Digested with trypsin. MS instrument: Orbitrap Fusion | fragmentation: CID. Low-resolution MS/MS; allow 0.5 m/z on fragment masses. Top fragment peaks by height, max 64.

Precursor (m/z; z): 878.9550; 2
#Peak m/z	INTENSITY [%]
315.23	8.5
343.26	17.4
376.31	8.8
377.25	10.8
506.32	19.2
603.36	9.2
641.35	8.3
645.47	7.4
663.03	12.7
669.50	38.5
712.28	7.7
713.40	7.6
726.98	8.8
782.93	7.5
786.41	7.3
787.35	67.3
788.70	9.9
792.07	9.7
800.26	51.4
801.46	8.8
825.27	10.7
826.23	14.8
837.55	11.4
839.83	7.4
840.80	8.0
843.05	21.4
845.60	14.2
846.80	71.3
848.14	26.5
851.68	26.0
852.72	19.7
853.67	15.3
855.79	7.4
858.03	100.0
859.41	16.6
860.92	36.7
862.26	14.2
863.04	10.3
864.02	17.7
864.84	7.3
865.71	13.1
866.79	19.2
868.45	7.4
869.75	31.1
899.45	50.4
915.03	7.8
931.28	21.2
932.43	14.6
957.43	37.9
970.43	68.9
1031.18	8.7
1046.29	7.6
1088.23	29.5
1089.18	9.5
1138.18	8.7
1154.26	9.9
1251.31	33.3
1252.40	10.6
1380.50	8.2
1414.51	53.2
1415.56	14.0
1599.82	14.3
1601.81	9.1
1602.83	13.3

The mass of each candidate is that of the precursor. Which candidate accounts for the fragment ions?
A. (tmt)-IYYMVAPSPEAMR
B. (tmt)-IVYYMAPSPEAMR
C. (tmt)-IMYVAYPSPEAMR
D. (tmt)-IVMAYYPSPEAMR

Best fit: A
Matched b and y fragment ions: 16 for A, 12 for B, 10 for C and 10 for D.

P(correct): 0.99
Labelled peaks: 315.23 a1, 343.26 b1, 377.25 y3, 506.32 b2 or y4, 603.36 y5, 641.35 a3, 669.50 b3, 787.35 y7, 800.26 b4, 858.03 y8, 869.75 parent-H2O²⁺, 899.45 b5, 957.43 y9, 970.43 b6, 1088.23 y10, 1089.18 y10 isotope, 1251.31 y11, 1252.40 y11 isotope, 1380.50 b10, 1414.51 y12, 1415.56 y12 isotope